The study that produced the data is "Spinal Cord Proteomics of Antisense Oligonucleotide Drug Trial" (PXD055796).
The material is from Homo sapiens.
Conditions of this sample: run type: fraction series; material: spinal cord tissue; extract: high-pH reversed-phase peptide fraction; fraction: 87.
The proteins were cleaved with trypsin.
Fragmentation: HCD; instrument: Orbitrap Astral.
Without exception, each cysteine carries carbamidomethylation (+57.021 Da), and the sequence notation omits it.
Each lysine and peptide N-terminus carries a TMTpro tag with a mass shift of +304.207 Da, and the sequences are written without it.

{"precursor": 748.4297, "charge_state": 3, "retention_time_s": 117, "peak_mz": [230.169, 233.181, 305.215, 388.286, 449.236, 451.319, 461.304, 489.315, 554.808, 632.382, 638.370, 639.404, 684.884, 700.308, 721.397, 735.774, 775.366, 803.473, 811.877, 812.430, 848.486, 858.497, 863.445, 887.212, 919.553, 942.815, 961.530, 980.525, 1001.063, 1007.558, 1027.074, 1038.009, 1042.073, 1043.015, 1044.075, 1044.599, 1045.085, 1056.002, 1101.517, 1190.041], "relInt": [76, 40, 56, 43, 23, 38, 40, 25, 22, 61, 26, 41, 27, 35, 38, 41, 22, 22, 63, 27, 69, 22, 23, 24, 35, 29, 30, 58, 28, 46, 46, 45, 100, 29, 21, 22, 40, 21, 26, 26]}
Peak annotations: 451.32: y1+; 639.40: y3+; 980.53: y6+; 461.30: b2+; 632.38: b7++; 305.22: whole tag
Top hit: GVGQANKPDETSK
Posterior probability: 90%
Modifications: only the fixed ones | Calculated monoisotopic mass: 2242.2739 Da | Mass error: -3.0 ppm | Bond coverage: 4 of 12 | Species: Homo sapiens | Measured neutral mass: 2242.267 Da | Order not fixed by the main ion series: G1-V2, G3-K7, P8-E10, T11-S12